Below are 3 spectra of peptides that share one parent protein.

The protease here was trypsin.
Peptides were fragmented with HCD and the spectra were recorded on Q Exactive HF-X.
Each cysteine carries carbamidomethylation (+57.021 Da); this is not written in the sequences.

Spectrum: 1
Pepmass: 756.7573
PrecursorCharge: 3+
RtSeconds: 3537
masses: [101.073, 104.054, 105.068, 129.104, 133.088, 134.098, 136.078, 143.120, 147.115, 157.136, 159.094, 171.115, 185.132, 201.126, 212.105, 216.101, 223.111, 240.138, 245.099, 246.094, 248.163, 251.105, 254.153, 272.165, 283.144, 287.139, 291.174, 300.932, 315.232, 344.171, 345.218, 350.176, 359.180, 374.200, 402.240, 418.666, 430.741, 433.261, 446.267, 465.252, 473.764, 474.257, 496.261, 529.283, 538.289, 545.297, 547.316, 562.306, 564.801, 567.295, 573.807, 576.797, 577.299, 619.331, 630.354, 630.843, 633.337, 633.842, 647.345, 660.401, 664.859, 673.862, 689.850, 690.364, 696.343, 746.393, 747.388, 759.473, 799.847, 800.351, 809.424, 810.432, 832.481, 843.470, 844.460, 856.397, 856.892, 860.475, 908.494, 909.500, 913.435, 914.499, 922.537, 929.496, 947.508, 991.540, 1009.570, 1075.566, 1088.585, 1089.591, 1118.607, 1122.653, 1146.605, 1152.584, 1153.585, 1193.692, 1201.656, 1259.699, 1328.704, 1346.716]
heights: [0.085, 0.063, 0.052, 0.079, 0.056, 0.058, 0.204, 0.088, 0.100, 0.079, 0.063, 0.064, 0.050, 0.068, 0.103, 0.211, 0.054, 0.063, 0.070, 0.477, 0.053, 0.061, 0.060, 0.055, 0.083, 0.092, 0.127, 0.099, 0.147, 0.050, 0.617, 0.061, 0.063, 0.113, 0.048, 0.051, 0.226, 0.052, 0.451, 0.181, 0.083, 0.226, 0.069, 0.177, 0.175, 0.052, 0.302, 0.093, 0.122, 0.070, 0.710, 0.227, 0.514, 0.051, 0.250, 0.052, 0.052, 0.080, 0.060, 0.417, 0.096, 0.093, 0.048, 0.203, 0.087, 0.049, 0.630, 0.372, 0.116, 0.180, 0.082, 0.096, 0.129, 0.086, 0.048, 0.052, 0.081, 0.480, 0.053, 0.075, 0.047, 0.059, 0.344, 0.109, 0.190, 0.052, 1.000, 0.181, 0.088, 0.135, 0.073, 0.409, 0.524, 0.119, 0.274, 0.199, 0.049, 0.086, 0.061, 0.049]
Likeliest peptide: RYLEGAGLSQAISYVLTTPTK
ID confidence: 0.99
Interpreted peaks: 1009.570 [y9] | 573.807 [b11++] | 747.388 [b7] | 345.218 [y3] | 1146.605 [b11] | 860.475 [b8] | 446.267 [y4] | 660.401 [y6] | 1122.653 [y10] | 759.473 [y7] | 922.537 [y8] | 547.316 [y5] | 630.354 [b12++] | 474.257 [b9++] | 430.741 [b8++] | 216.101 [internal-SQ] | 136.078 [immonium Y] | 690.364 [b6] | 1193.692 [y11] | 947.508 [b9] | 465.252 [b9-H2O++] | 1075.566 [b10] | 529.283 [b10-H2O++] | 538.289 [b10++] | 832.481 [a8] | 564.801 [b11-H2O++] | 374.200 [b7++] | 929.496 [b9-H2O] | 147.115 [y1] | 664.859 [b13-H2O++] | 562.306 [b4] | 673.862 [b13++] | 287.139 [internal-SQA] | 143.120 [internal-GL-CO] | 1259.699 [b12] | 101.073 [immonium Q] | 157.136 [internal-AI-CO] | 129.104 [y1-H2O] | 909.500 [y18-H2O++] | 1118.607 [a11] | 201.126 [internal-LS] | 171.115 [internal-GL] | 1328.704 [b13-H2O] | 251.105 [internal-SY] | 350.176 [internal-SYV] | 254.153 [internal-AIS-H2O] | 272.165 [internal-AIS] | 223.111 [internal-SY-CO] | 248.163 [y2] | 433.261 [b3] | 619.331 [b5] | 185.132 [internal-AI] | 1346.716 [b13] | 746.393 [b14-H2O++]

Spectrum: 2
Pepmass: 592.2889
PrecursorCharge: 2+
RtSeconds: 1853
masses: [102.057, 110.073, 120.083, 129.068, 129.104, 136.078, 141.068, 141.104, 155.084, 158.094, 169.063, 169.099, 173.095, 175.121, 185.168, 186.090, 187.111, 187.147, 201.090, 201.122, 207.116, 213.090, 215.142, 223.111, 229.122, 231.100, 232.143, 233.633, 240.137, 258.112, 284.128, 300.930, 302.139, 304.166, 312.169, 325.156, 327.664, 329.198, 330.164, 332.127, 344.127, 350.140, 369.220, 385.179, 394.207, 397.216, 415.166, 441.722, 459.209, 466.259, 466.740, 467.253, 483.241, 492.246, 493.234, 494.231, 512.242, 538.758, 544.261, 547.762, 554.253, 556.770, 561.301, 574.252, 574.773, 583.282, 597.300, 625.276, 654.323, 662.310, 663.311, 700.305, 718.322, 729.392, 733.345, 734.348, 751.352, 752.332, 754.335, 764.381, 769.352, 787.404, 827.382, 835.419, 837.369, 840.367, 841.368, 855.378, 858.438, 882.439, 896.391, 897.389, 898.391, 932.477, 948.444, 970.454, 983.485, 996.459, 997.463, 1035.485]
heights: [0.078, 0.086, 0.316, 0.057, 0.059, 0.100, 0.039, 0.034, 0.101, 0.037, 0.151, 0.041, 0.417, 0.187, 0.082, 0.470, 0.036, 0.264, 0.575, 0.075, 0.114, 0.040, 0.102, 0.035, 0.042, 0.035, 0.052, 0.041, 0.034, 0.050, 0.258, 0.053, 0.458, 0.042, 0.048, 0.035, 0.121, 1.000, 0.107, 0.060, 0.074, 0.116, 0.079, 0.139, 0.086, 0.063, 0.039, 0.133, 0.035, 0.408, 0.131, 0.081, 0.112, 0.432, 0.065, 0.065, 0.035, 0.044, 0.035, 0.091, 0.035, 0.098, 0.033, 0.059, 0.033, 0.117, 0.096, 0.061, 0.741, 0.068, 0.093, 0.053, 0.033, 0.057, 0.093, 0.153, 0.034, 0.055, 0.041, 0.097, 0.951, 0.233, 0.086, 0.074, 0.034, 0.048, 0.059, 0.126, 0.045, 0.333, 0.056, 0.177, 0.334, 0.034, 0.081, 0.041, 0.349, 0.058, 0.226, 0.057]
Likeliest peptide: AETLDGMHPGR
ID confidence: 0.99
Interpreted peaks: 329.198 [y3] | 769.352 [y7] | 654.323 [y6] | 201.090 [b2] | 302.139 [b3] | 492.246 [y9++] | 173.095 [a2] | 466.259 [y4] | 983.485 [y9] | 882.439 [y8] | 187.147 [internal-TL-CO] | 284.128 [b3-H2O] | 175.121 [y1] | 385.179 [y7++] | 441.722 [y8++] | 855.378 [b8] | 327.664 [y6++] | 583.282 [precursor-H2O++] | 483.241 [y9-H2O++] | 215.142 [internal-TL] | 155.084 [internal-PG] | 556.770 [y10++] | 597.300 [y5] | 547.762 [y10-H2O++] | 827.382 [a8] | 110.073 [immonium H] | 102.057 [immonium E] | 397.216 [b4-H2O] | 752.332 [y7-NH3] | 700.305 [b7-H2O] | 232.143 [y2] | 312.169 [y3-NH3] | 229.122 [internal-LD] | 213.090 [internal-ET-H2O] | 158.094 [y1-NH3] | 231.100 [internal-ET] | 512.242 [b5-H2O] | 837.369 [b8-H2O] | 718.322 [b7]

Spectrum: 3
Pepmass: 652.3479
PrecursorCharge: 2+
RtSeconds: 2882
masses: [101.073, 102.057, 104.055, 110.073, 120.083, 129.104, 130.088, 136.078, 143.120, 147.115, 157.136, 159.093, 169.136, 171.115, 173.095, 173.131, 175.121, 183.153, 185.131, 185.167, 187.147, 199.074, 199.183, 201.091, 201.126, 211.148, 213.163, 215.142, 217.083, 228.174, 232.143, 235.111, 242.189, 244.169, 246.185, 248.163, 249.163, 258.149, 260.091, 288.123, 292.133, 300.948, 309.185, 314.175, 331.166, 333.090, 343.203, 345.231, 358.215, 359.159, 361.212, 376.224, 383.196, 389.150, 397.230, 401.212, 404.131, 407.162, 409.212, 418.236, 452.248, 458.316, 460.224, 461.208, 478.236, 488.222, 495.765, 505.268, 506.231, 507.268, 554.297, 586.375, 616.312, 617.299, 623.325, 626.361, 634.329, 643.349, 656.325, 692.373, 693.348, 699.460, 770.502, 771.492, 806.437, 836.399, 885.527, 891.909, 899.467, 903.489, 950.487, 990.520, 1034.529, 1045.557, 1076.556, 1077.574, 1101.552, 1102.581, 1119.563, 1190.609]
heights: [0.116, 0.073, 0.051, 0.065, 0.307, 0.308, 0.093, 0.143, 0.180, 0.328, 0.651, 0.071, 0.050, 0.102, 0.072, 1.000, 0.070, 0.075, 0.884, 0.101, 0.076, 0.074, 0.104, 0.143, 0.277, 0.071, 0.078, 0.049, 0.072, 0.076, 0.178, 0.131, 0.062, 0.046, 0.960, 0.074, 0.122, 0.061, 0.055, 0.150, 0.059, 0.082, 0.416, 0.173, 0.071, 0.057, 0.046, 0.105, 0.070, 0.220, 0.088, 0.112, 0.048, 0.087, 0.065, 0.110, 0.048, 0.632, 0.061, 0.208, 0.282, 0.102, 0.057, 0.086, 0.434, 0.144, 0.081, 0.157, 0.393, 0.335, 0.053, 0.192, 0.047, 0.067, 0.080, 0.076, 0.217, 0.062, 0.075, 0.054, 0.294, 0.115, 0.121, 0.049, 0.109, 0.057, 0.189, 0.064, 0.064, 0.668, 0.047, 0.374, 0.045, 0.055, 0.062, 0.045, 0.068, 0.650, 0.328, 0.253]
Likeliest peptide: IAESPLWMQTK
ID confidence: 0.99
Interpreted peaks: 185.131 [b2] | 903.489 [y7] | 157.136 [a2] | 990.520 [y8] | 507.268 [y4] | 1119.563 [y9] | 147.115 [y1] | 129.104 [y1-H2O] | 693.348 [y5] | 452.248 [y7++] | 1190.609 [y10] | 314.175 [b3] | 288.123 [internal-AES] | 101.073 [immonium Q] | 376.224 [y3] | 401.212 [b4] | 806.437 [y6] | 130.088 [y1-NH3] | 495.765 [y8++] | 248.163 [y2] | 102.057 [immonium E] | 159.093 [immonium W] | 358.215 [y3-H2O] | 1101.552 [y9-H2O] | 397.230 [internal-PLW] | 643.349 [precursor-H2O++] | 104.055 [immonium M] | 383.196 [b4-H2O]
Probably mixed in: TVGCDAIQIIGR, 2+, precursor 651.86. Ions: 175.121 [y1] | 201.126 [b2] | 232.143 [y2] | 258.149 [b3] | 345.231 [y3] | 458.316 [y4] | 586.375 [y5] | 699.460 [y6] | 770.502 [y7] | 885.527 [y8] | 1045.557 [y9] | 1102.581 [y10]

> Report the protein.
Phenylalanine--tRNA ligase beta subunit (pheT, A0AAW8RFV6, Carnobacterium divergens).

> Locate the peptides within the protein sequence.
IAESPLWMQTK (239-249), RYLEGAGLSQAISYVLTTPTK (512-532), AETLDGMHPGR (651-661).

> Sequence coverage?
43 of the 808 residues, or 5%.